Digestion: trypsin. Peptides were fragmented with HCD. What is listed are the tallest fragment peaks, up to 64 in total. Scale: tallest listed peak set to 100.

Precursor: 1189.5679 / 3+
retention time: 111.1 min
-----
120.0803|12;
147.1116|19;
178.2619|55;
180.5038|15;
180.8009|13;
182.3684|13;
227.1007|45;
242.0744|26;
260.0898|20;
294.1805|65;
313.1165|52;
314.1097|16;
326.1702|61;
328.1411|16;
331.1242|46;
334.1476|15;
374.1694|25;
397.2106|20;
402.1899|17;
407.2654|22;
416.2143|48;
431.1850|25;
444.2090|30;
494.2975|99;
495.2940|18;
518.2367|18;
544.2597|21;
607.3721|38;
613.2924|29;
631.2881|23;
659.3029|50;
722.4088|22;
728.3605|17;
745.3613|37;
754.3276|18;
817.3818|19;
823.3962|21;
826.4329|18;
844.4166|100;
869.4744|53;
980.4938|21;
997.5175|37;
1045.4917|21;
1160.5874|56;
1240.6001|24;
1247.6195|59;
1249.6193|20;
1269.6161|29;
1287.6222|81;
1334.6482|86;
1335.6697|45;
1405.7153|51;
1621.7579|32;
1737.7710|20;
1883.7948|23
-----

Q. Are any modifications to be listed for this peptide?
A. None to report.

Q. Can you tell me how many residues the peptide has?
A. Length: 33 residues.

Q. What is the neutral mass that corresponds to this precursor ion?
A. The neutral mass is 3565.682 Da, from (m/z − 1.00728) × 3.

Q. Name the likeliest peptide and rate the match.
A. DGSALPFEGSINVPEVAFDSEASSYQFDISIFK
Match confidence: confident
Close rivals: none close

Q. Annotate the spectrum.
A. Imm-F at 120.08; y1 at 147.11; internal PE at 227.10; b3-H2O at 242.07; b3 at 260.09; y2 at 294.18; b4-H2O at 313.12; internal VPE at 326.17; b4 at 331.12; internal PFE at 374.17; internal PEVA at 397.21; y3 at 407.27; a5 at 416.21; b5 at 444.21; y4 at 494.30; y5 at 607.37; internal PEVAFD at 659.30; y6 at 722.41; b8 at 817.38; y7 at 869.47; y8-NH3 at 980.49; y8 at 997.52; y9 at 1160.59; y10 at 1247.62; b13-H2O at 1269.62; b13 at 1287.62; y11 at 1334.65; y12 at 1405.72; y14 at 1621.76

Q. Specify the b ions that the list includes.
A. b3, b4, b5, b8 and b13.